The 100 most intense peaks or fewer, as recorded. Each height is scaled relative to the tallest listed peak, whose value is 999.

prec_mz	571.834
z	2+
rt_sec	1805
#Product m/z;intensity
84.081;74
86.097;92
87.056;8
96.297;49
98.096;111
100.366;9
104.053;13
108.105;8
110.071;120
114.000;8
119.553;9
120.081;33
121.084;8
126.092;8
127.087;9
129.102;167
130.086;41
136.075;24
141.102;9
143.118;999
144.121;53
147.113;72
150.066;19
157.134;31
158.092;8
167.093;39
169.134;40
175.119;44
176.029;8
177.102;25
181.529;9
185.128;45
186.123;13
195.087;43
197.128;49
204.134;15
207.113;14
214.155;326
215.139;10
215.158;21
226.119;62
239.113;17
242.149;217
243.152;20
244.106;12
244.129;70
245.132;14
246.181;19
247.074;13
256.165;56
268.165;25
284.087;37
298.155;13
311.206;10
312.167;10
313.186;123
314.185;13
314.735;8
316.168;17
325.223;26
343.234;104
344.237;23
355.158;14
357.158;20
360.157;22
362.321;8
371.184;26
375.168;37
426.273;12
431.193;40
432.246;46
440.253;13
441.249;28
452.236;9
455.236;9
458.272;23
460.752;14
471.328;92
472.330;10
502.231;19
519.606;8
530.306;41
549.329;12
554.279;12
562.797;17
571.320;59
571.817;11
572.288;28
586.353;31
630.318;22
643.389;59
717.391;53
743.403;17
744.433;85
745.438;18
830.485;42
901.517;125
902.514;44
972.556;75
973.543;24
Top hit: [Carbamidomethyl]-IAALMDKPVK
Confidence: 90%
Modifications: carbamidomethylation on the N-terminus | Calculated monoisotopic mass: 1141.6529 Da | Share of listed intensity explained: 69% | Bond coverage: 9 of 9 | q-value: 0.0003 | From protein: Uridine phosphorylase (udp, P12758) | Location: 34-43 | Organism: Escherichia coli | Observed mass: 1141.653 Da | Residues the ladder does not order: none
Identified fragments: a1 143.118, a2 214.155, b2 242.149, y1-H2O 129.102, y8 901.517, b3 313.186, y3 343.234, y4 471.328, L/I immonium 86.097, y9 972.556, K-NH3 immonium 84.081, y1 147.113, internal DK 244.129, internal AAL 256.165, y6 717.391, a1 isotope 144.121, internal PV 197.128, internal AL 185.128, y8 isotope 902.514, y7 830.485, y1-NH3 130.086, internal ALMD 431.193, internal PV-CO 169.134, internal MDK 375.168, y5 586.353, internal AL-CO 157.134, y3-H2O 325.223, y3 isotope 344.237, internal LMD 360.157, a2 isotope 215.158, b2 isotope 243.152, y2 246.181, internal ALM 316.168, internal LM 245.132, M immonium 104.053, internal DKPV 440.253, internal MD 247.074, b4 426.273, y4 isotope 472.330

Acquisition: This one is from Escherichia coli. Digestion protease: trypsin. The measurements used Q Exactive as the mass spectrometer and HCD for fragmentation.